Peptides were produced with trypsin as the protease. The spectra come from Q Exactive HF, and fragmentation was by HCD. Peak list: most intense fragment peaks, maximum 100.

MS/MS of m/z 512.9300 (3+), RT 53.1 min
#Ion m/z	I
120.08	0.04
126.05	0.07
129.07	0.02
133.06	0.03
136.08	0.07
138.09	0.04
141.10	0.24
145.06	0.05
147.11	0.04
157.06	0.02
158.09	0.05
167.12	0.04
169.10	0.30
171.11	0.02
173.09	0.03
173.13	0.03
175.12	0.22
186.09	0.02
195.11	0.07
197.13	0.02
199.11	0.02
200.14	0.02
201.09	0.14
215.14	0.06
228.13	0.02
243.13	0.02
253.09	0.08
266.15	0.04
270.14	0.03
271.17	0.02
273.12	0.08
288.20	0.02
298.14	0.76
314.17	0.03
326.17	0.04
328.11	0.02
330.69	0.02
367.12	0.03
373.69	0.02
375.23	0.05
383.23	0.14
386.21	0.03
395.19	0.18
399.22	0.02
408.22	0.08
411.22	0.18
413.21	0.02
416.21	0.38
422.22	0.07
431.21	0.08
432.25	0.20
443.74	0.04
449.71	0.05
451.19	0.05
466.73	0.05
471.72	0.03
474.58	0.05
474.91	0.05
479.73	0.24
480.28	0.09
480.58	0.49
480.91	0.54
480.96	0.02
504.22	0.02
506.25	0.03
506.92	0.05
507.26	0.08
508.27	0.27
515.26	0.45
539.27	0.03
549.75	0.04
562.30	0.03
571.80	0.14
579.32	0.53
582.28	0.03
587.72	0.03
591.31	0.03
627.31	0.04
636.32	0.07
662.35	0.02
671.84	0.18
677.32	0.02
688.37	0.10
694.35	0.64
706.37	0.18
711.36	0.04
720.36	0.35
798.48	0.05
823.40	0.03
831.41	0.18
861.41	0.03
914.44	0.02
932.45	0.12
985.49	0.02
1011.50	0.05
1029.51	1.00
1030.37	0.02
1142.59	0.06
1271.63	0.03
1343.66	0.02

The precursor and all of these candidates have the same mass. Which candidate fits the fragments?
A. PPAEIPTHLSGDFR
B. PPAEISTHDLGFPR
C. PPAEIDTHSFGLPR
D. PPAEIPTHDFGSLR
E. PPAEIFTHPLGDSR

D = PPAEIPTHDFGSLR. Ion matches (b and y): 20 for A, 13 for B, 15 for C, 25 for D and 13 for E.

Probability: 0.99
What each peak is: 175.12 = y1 | 288.20 = y2 | 375.23 = y3 | 432.25 = y4 | 579.32 = y5 | 694.35 = y6 | 831.41 = y7 | 416.21 = y7++ | 932.45 = y8 | 466.73 = y8++ | 1029.51 = y9 | 515.26 = y9++ | 1142.59 = y10 | 571.80 = y10++ | 1271.63 = y11 | 636.32 = y11++ | 671.84 = y12++ | 720.36 = y13++ | 480.58 = y13+++ | 195.11 = b2 | 266.15 = b3 | 395.19 = b4 | 508.27 = b5 | 706.37 = b7 | 422.22 = b8++ | 479.73 = b9++ | 158.09 = y1-NH3 | 271.17 = y2-NH3 | 562.30 = y5-NH3 | 677.32 = y6-NH3 | 914.44 = y8-H2O | 1011.50 = y9-H2O | 506.25 = y9-H2O++ | 627.31 = y11-H2O++ | 711.36 = y13-H2O++ | 688.37 = b7-H2O | 413.21 = b8-H2O++ | 167.12 = a2 | 480.28 = a5 | 506.92 = precursor-H2O+++ | 141.10 = internal PA-CO | 145.06 = internal GS | 169.10 = internal PA | 171.11 = internal PT-CO | 173.09 = internal AE-CO | 199.11 = internal PT | 201.09 = internal AE | 215.14 = internal EI-CO | 243.13 = internal EI | 253.09 = internal HD | 298.14 = internal PAE | 314.17 = internal AEI | 411.22 = internal PAEI | 451.19 = internal PTHD | 120.08 = imm(F) | 480.91 = y13+++ M+1 | 507.26 = precursor-H2O+++ M+1